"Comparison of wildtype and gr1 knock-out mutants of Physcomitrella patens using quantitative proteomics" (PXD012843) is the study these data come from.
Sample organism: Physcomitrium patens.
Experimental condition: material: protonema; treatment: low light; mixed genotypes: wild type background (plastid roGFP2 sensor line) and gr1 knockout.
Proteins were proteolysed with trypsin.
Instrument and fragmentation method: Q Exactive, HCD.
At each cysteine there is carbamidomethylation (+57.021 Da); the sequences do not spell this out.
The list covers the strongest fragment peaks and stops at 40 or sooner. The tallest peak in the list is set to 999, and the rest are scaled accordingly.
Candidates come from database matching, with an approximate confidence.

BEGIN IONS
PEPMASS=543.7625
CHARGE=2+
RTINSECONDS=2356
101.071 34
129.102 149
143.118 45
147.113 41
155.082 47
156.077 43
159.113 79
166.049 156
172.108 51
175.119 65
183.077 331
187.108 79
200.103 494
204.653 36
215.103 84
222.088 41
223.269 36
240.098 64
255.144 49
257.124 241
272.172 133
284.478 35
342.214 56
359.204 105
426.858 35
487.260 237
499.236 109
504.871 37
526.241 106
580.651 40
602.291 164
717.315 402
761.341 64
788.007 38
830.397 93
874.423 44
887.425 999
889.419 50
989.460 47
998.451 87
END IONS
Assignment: AQGIDDQSPR [99%]
Elemental formula: C43H71N15O18 | Precursor mass error: +0.3 ppm | Intensity explained: 73% | Precursor neutral mass: 1085.510 Da
Peak assignments: 887.425 y8, 200.103 b2, 717.315 y6, 183.077 b2-NH3, 257.124 b3, 487.260 y4, 602.291 y5, 272.172 y2, 499.236 y9-H2O²⁺, 359.204 y3, 830.397 y7, 998.451 y9-NH3, 175.119 y1, 240.098 b3-NH3, 172.108 a2, 255.144 y2-NH3, 101.071 immonium Q